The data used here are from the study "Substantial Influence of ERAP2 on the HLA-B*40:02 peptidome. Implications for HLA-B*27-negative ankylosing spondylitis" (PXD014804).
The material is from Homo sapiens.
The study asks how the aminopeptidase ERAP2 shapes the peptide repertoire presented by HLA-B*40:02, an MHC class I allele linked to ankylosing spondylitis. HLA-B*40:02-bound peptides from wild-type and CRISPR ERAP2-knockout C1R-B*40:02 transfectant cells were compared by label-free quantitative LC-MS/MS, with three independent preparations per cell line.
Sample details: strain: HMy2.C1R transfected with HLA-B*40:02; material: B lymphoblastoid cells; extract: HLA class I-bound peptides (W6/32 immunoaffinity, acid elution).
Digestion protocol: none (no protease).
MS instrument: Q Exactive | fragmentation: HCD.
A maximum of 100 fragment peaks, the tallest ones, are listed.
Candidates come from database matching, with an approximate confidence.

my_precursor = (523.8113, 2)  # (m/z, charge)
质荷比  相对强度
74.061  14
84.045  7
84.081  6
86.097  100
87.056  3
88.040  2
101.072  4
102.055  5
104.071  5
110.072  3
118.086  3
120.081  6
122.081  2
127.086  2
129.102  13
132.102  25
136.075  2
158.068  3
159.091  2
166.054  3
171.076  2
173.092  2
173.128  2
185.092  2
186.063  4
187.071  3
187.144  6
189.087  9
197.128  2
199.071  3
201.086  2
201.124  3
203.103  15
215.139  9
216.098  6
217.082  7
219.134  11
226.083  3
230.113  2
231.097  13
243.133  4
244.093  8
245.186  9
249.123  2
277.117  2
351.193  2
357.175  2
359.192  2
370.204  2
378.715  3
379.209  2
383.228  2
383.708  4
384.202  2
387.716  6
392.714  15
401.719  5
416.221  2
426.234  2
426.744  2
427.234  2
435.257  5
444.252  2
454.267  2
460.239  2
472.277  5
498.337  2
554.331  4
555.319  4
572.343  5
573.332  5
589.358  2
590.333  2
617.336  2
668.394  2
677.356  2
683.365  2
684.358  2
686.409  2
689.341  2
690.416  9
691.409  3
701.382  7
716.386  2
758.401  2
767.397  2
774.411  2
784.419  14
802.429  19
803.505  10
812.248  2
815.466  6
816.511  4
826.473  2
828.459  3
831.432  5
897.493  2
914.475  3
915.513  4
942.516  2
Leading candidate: TEKITQTLL
P(correct): 99%
Monoisotopic mass: 1045.6019 Da | Share of listed intensity explained: 56% | Backbone bonds with an ion: 6 of 8 | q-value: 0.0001 | From protein: Transmembrane protein 161B (TMEM161B, Q8NDZ6) | Order not fixed by the main ion series: T1-E2, T5-Q6
Peak labels:
74.06 → a1
84.05 → immonium E-H2O
84.08 → immonium K-NH3
86.10 → immonium L/I
101.07 → immonium Q
102.06 → immonium E
132.10 → y1
187.14 → int IT-CO
197.13 → int IT-H2O
203.10 → a2
215.14 → int IT
230.11 → int TQ
231.10 → b2
245.19 → y2
351.19 → b6^2
359.19 → b3
392.71 → b7-H2O^2
401.72 → b7^2
454.27 → b4-H2O
472.28 → b4
555.32 → b5-H2O
683.37 → b6-H2O
684.36 → b6-NH3
701.38 → b6
784.42 → b7-H2O
802.43 → b7
816.51 → y7
897.49 → b8-H2O
915.51 → b8